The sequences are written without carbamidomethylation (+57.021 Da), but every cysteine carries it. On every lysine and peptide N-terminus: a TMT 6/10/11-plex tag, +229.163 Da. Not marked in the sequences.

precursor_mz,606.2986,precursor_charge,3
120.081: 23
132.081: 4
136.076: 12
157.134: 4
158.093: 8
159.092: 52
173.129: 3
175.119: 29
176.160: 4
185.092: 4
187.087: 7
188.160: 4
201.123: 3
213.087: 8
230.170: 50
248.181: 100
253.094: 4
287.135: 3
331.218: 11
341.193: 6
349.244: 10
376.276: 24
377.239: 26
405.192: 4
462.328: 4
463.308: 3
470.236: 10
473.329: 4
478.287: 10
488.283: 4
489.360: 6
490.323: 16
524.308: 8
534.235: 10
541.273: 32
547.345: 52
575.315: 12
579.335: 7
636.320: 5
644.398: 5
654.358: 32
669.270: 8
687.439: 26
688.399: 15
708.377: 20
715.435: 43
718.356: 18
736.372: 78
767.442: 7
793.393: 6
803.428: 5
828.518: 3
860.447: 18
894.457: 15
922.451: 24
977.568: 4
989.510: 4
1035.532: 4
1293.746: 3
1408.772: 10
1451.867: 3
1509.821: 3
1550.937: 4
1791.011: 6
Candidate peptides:
1. TFEEWLLAEM[Oxidation]M[Oxidation]R, 99%
Molecular formula: C78[13C]4H126N17[15N]O24S2
Bond coverage: 7 of 11
Annotation:
imm(F) 120.081
y1-NH3 158.093
imm(W) 159.092
y1 175.119
cleaved tag 230.170
b1 331.218
y3-CH4SO 405.192
b2 478.287
y4-CH4SO 534.235
a3 579.335
y5 669.270
a4 708.377
b4-H2O 718.356
b4 736.372
a5 894.457
b5 922.451
b6 1035.532

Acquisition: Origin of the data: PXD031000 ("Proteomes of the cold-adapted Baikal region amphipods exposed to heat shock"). Proteolysis: trypsin. Mass spectrometer: Q Exactive. Peaks come from MaxQuant's processed lists, in which most multiply charged fragments are given as 1+.